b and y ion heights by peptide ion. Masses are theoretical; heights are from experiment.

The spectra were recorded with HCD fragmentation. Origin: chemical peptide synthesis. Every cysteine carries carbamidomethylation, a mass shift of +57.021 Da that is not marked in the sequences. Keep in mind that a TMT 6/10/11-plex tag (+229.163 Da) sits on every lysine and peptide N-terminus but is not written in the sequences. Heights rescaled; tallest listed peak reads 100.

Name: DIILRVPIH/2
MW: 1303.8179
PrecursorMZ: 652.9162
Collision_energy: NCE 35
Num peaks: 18
156.077 100 y1
269.161 5 y2
345.197 33 b1
366.214 20 y3
420.779 28 b5++
458.281 14 b2
465.282 5 y4
470.313 7 b6++
518.839 10 b7++
571.365 21 b3
575.381 12 b8++
621.383 4 y5
684.449 9 b4
734.467 4 y6
840.550 7 b5
847.551 8 y7
939.619 3 b6
960.635 13 y8

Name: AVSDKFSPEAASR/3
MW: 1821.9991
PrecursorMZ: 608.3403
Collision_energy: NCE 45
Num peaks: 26
175.119 96 y1
262.151 15 y2
301.207 100 b1
333.188 13 y3
400.276 41 b2
404.225 74 y4
480.300 45 b5++
487.308 16 b3
533.268 6 y5
553.834 28 b6++
597.350 39 b7++
602.335 74 b4
611.343 20 y9++
630.321 42 y6
645.877 2 b8++
668.857 2 y10++
710.398 24 b9++
712.373 5 y11++
717.353 22 y7
745.916 4 b10++
761.907 4 y12++
864.421 16 y8
959.593 1 b5
1221.679 2 y9
1336.706 1 y10
1423.738 1 y11

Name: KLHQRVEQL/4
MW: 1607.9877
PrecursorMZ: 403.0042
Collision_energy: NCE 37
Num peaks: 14
132.102 30 y1
279.862 6 b3+++
294.218 87 b1++
322.548 6 b4+++
350.760 100 b2++
374.582 94 b5+++
407.605 22 b6+++
419.289 69 b3++
450.619 99 b7+++
483.318 26 b4++
493.305 20 b8+++
561.369 4 b5++
587.428 7 b1
675.424 8 b7++

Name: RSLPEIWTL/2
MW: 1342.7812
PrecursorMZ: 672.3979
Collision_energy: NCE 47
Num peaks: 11
132.102 13 y1
233.150 18 y2
342.224 20 b4++
386.271 17 b1
406.745 100 b5++
463.287 6 b6++
473.303 9 b2
586.387 11 b3
683.440 4 b4
812.483 78 b5
925.567 6 b6

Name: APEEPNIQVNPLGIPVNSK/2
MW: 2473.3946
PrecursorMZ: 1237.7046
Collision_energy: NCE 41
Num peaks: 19
301.207 55 b1
376.276 19 y1
398.260 4 b2
463.308 22 y2
527.303 26 b3
577.351 33 y3
656.345 49 b4
676.419 5 y4
753.398 3 b5
773.472 100 y5
867.441 26 b6
886.556 5 y6
943.577 8 y7
980.525 11 b7
1108.584 12 b8
1153.714 7 y9
1207.652 4 b9
1267.757 1 y10
1321.695 4 b10

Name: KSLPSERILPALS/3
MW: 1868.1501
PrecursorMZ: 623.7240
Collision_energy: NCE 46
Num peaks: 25
106.050 16 y1
219.134 22 y2
294.218 47 b1++
337.734 100 b2++
387.224 16 y4
394.276 97 b3++
442.802 9 b4++
486.318 55 b5++
500.308 9 y5
541.814 16 y10++
550.839 78 b6++
587.428 34 b1
628.890 40 b7++
674.460 28 b2
685.432 10 b8++
769.493 12 y7
787.544 33 b3
790.500 7 b10++
898.536 3 y8
971.629 3 b5
985.568 3 y9
1082.620 34 y10
1100.672 9 b6
1195.704 5 y11
1282.737 7 y12

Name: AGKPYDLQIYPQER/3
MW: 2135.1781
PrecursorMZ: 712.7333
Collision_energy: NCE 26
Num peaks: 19
175.119 13 y1
301.207 3 b1
358.247 12 b3++
488.305 5 b5++
529.273 9 y4
545.818 100 b6++
602.361 9 b7++
666.390 24 b8++
692.336 10 y5
711.357 2 y11++
722.932 22 b9++
804.464 24 b10++
805.420 8 y6
889.986 1 y12++
918.496 4 y13++
933.479 5 y7
981.540 9 b13++
1046.563 26 y8
1161.590 2 y9

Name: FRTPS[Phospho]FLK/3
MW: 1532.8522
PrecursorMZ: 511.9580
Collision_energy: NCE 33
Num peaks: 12
245.184 2 y2++
267.173 25 b2++
317.697 47 b3++
366.224 5 b4++
376.276 100 y1
377.239 2 b1
449.723 11 b5++
450.743 4 y5++
489.360 77 y2
523.257 2 b6++
579.799 13 b7++
636.428 70 y3

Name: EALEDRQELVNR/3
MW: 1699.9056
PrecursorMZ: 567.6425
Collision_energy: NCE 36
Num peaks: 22
175.119 41 y1
289.162 11 y2
359.213 14 b1
388.230 16 y3
430.250 29 b2
457.762 85 y7++
472.256 28 b6++
501.314 28 y4
515.275 100 y8++
536.285 7 b7++
543.334 39 b3
579.797 4 y9++
600.807 58 b8++
630.357 22 y5
636.339 5 y10++
657.349 50 b9++
671.857 29 y11++
672.377 61 b4
706.883 30 b10++
758.416 26 y6
763.904 46 b11++
787.404 36 b5

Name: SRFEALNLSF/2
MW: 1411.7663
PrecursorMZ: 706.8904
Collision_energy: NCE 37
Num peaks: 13
166.086 16 y1
253.118 15 y2
410.729 9 b5++
467.271 16 b6++
473.303 3 b2
524.293 100 b7++
580.835 16 b8++
624.351 10 b9++
749.414 7 b4
820.451 6 b5
933.536 8 b6
1047.578 26 b7
1160.662 2 b8

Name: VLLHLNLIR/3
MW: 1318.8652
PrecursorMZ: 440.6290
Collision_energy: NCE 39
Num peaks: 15
175.119 29 y1
288.203 6 y2
329.239 44 b1
346.736 18 b4++
383.240 10 y6++
401.287 9 y3
403.279 3 b5++
442.323 97 b2
460.300 8 b6++
515.330 48 y4
555.407 100 b3
628.414 51 y5
692.466 5 b4
765.473 11 y6
878.557 1 y7

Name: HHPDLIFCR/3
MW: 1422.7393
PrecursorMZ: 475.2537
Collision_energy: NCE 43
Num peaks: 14
175.119 21 y1
184.118 1 b1++
252.648 6 b2++
335.150 8 y2
358.688 25 b4++
367.229 100 b1
415.230 3 b5++
482.218 20 y3
504.288 20 b2
595.302 14 y4
708.386 19 y5
716.368 1 b4
823.413 14 y6
920.466 4 y7

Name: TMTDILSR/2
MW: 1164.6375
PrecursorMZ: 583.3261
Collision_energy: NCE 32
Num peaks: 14
175.119 32 y1
262.151 5 y2
331.218 11 b1
375.235 3 y3
462.258 6 b2
488.319 86 y4
563.306 5 b3
603.346 4 y5
678.333 100 b4
704.394 5 y6
791.417 38 b5
835.434 13 y7
904.501 22 b6
991.533 13 b7